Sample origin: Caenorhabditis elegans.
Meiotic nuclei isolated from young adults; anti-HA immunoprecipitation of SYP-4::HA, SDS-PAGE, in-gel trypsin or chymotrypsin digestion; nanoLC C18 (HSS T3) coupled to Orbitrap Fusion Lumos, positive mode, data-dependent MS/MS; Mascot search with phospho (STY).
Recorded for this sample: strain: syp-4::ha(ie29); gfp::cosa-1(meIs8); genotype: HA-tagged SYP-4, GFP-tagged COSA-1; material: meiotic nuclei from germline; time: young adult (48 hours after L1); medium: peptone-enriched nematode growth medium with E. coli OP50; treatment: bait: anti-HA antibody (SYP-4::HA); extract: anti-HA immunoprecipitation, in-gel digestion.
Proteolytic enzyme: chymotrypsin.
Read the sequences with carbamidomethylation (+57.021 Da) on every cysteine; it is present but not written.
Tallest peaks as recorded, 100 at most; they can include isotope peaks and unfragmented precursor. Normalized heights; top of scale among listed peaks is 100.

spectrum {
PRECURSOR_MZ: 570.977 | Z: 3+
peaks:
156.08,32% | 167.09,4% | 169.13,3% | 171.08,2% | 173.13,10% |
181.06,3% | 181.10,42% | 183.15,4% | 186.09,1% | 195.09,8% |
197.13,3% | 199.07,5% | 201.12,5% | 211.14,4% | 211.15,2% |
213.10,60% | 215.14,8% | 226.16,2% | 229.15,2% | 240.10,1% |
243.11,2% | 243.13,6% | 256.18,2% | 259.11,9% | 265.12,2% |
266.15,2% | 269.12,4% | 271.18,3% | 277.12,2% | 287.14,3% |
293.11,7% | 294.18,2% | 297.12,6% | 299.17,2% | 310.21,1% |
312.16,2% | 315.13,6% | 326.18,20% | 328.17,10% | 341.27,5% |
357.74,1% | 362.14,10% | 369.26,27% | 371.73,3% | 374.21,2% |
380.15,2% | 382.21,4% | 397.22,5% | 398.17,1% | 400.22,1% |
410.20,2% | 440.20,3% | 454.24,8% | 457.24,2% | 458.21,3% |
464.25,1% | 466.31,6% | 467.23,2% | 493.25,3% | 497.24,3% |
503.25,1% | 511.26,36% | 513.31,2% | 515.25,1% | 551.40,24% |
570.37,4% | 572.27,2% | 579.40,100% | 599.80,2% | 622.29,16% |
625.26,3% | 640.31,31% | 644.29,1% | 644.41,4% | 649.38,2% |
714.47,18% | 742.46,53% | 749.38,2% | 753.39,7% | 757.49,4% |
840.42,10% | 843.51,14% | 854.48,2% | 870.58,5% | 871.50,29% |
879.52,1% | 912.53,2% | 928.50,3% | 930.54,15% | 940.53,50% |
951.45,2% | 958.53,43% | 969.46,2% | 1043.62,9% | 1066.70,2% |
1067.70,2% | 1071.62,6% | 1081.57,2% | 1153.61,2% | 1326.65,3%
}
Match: RVLPLYESIEGGAIGH, probability 99%
Formula: C77H123N21O23
Backbone bonds with an ion: 14 of 15
Source protein: U3 small nucleolar RNA-associated protein 13 C-terminal domain-containing protein (CELE_Y53C12B.1, O18215)
Residues: 230-245
Species: Caenorhabditis elegans
Precursor neutral mass: 1709.909 Da
Order not fixed by the main ion series: R1-V2
Matched peaks:
156.08 → y1
213.10 → y2
326.18 → y3
397.22 → y4
454.24 → y5
511.26 → y6
640.31 → y7
753.39 → y8
840.42 → y9
969.46 → y10
256.18 → b2
369.26 → b3
466.31 → b4
579.40 → b5
742.46 → b6
371.73 → b6 2+
871.50 → b7
958.53 → b8
1071.62 → b9
195.09 → y2-H2O
622.29 → y7-H2O
951.45 → y10-H2O
854.48 → b7-NH3
940.53 → b8-H2O
341.27 → a3
551.40 → a5
714.47 → a6
843.51 → a7
930.54 → a8
1043.62 → a9
173.13 → internal SI-CO
183.15 → internal LP-CO
186.09 → internal GGA
201.12 → internal SI
211.14 → internal LP
215.14 → internal IE-CO
243.13 → internal IE
265.12 → internal YE-CO
293.11 → internal YE
299.17 → internal GGAI
310.21 → internal VLP
315.13 → internal EGGA
362.14 → internal YES-H2O
374.21 → internal PLY
380.15 → internal YES
503.25 → internal PLYE